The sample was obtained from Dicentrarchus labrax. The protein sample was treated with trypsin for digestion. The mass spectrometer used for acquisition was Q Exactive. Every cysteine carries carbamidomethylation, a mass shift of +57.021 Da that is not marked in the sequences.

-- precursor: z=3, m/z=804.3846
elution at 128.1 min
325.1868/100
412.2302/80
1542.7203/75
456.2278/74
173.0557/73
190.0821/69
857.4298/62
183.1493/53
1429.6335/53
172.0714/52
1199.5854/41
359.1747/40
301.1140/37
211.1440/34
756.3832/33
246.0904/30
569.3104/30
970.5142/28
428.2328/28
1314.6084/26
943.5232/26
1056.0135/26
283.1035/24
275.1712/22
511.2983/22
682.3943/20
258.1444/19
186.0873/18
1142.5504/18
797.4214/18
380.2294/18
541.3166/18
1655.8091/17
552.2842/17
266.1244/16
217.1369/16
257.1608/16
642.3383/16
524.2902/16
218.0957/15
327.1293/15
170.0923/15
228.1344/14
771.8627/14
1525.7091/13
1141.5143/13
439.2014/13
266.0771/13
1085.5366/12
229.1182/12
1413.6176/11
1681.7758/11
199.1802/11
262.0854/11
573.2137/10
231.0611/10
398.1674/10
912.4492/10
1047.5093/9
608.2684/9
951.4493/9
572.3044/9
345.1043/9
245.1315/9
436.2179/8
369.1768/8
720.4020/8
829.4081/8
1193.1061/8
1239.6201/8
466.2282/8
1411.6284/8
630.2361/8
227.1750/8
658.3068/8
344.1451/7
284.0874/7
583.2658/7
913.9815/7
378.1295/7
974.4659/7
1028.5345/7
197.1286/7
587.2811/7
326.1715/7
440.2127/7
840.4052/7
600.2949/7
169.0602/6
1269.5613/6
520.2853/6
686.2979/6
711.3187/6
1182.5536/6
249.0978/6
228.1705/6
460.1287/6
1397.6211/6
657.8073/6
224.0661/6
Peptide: DGQPLNMILDDGGDLTNMVHQK (firm)
Elemental formula: C100H163N29O36S2 | Precursor error: +2.6 ppm | From protein: adenosylhomocysteinase (ahcy, A0A8C4ESD6) | Protein's organism: Dicentrarchus labrax
Assignments:
| m/z | ion |
|---|---|
| 173.0557 | b2 |
| 183.1493 | PL-CO internal |
| 186.0873 | GQ internal |
| 199.1802 | IL-CO internal |
| 211.1440 | PL internal |
| 217.1369 | MI-CO internal |
| 218.0957 | NM-CO internal |
| 227.1750 | IL internal |
| 228.1344 | LN internal |
| 229.1182 | LD internal |
| 231.0611 | DD internal |
| 245.1315 | MI internal |
| 246.0904 | NM internal |
| 257.1608 | y2-H2O |
| 258.1444 | y2-NH3 |
| 266.1244 | HQ internal |
| 275.1712 | y2 |
| 283.1035 | b3-H2O |
| 284.0874 | b3-NH3 |
| 301.1140 | b3 |
| 325.1868 | PLN internal |
| 344.1451 | LDD internal |
| 345.1043 | DDGG internal |
| 359.1747 | LNM internal |
| 398.1674 | b4 |
| 412.2302 | y3 |
| 456.2278 | PLNM internal |
| 511.2983 | y4 |
| 569.3104 | PLNMI internal |
| 600.2949 | y11^2+ |
| 608.2684 | b6-NH3 |
| 642.3383 | y5 |
| 657.8073 | y12^2+ |
| 658.3068 | y12^2+ 13C |
| 682.3943 | PLNMIL internal |
| 756.3832 | y6 |
| 771.8627 | y14^2+ |
| 840.4052 | y7-NH3 |
| 857.4298 | y7 |
| 970.5142 | y8 |
| 1047.5093 | y19-NH3^2+ |
| 1056.0135 | y19^2+ |
| 1085.5366 | y9 |
| 1182.5536 | y11-NH3 |
| 1199.5854 | y11 |
| 1314.6084 | y12 |
| 1411.6284 | y13-H2O |
| 1429.6335 | y13 |
| 1542.7203 | y14 |
| 1655.8091 | y15 |